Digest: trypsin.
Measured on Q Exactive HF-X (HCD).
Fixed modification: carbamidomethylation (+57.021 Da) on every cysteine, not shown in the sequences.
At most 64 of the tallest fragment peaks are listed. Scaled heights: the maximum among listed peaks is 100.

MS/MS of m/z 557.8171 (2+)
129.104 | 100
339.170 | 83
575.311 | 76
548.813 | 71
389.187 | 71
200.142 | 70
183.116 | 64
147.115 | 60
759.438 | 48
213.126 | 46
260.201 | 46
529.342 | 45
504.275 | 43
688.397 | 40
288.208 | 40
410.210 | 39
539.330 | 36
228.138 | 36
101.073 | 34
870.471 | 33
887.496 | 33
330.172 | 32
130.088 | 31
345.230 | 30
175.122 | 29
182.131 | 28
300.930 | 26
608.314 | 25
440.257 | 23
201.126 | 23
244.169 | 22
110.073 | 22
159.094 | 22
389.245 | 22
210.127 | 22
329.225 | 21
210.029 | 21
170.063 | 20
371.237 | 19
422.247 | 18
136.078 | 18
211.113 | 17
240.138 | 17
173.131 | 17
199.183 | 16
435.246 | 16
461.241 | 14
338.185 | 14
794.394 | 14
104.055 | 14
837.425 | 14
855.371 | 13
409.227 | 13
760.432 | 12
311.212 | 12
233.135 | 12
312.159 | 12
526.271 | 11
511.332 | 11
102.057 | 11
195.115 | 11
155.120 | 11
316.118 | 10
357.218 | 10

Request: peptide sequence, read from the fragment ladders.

Neutral mass 1113.620 Da (precursor m/z 557.8171, 2+).

y ions: C-terminus first, starting mass water plus a proton (19.018):
y1 147.115: +128.097 = K
y2 260.201: +113.086 = L/I
y3 389.245: +129.044 = E
y4 504.275: +115.030 = maybe D
y5 575.311: +71.036 = A
y6 688.397: +113.086 = L/I
y7 759.438: +71.041 = A
y8 887.496: +128.058 = Q
Taking the last y ion from MH+ leaves 227.13 = possibly A + R, or L/I + N, or Q + V (order not shown)

Partial sequence: [gap 227.13]QALA[gap 115.030]ELK. Any L could be I.

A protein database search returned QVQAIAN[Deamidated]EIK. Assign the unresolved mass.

227.13 Da is QV, whose residues add up to 227.127.
115.030 Da is N[Deamidated], whose residues add up to 115.027.
Whole peptide: calculated 1113.603 Da, measured 1113.620.

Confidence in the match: very high, 99%
Matched peaks: 147.115 is y1; 260.201 is y2; 389.245 is y3; 504.275 is y4; 575.311 is y5; 688.397 is y6; 759.438 is y7; 887.496 is y8; 228.138 is b2; 129.104 is y1-H2O; 130.088 is y1-NH3; 371.237 is y3-H2O; 870.471 is y8-NH3; 435.246 is y8-H2O^2; 210.127 is b2-H2O; 211.113 is b2-NH3; 338.185 is b3-H2O; 339.170 is b3-NH3; 409.227 is b4-H2O; 410.210 is b4-NH3; 837.425 is b8-H2O; 101.073 is a1; 200.142 is a2; 548.813 is precursor-H2O^2; 316.118 is int(AN[Deamidated]E); 102.057 is imm(E)